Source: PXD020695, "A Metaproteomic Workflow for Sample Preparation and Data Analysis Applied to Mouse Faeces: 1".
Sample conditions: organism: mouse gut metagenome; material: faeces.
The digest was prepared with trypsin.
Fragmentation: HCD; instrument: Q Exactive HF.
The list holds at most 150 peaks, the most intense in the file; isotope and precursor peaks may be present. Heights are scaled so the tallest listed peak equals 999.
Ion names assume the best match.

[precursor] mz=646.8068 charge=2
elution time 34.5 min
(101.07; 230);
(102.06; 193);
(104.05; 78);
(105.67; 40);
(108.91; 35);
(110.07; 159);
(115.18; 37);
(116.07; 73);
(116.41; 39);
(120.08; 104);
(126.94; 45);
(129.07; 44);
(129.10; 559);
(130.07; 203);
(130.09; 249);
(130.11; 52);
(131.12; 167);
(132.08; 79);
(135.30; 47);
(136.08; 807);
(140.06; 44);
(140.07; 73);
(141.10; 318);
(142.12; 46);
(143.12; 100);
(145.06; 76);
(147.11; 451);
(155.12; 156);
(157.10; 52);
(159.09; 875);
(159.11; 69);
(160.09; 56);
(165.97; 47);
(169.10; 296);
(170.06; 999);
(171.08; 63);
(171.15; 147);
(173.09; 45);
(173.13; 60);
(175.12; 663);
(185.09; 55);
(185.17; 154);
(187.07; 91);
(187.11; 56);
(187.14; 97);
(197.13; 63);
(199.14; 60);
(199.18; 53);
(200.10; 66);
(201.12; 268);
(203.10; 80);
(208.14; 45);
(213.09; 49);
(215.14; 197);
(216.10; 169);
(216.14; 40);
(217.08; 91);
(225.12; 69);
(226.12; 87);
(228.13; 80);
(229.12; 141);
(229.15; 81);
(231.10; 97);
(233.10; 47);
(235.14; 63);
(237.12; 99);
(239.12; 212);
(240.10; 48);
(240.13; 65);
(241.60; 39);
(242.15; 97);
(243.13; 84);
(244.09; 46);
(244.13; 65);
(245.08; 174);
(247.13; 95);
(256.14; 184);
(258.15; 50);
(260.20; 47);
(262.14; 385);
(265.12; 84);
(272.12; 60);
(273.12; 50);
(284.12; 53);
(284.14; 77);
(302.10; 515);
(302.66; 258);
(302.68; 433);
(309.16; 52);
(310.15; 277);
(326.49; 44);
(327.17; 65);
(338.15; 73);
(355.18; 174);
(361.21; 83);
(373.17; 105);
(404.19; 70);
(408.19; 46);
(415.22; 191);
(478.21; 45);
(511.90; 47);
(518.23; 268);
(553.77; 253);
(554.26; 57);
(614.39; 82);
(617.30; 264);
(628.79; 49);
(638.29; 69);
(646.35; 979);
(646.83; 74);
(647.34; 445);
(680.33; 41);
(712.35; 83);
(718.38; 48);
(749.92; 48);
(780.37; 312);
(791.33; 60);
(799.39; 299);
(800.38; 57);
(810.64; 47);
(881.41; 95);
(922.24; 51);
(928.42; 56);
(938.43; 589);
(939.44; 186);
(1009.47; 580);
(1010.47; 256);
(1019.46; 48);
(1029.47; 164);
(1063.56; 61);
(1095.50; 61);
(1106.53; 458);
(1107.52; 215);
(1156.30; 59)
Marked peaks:
  175.12 y1 +R
  404.19 y3 +ND
  518.23 y4 +N
  617.30 y5 +V
  309.16 y5(2+)
  780.37 y6 +Y
  881.41 y7 +T
  938.43 y8 +G
  1009.47 y9 +A
  1106.53 y10 +P
  553.77 y10(2+)
  284.14 b2 +WP
  355.18 b3 +A
  273.12 y2-NH3
  256.14 a2
  638.29 precursor-NH3(2+)
  226.12 int. PAG
  327.17 int. PAGT
  136.08 immonium Y
  159.09 immonium W
  160.09 immonium W M+1
  554.26 y10(2+) M+1
  939.44 y8 M+1
  1010.47 y9 M+1
Matches:
  WPAGTYVNNDR (confident, 99%)
Modified residues: none; Monoisotopic mass: 1291.5945 Da; Intensity explained: 31%; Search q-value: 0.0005; Residues the ladder does not order: N9-D10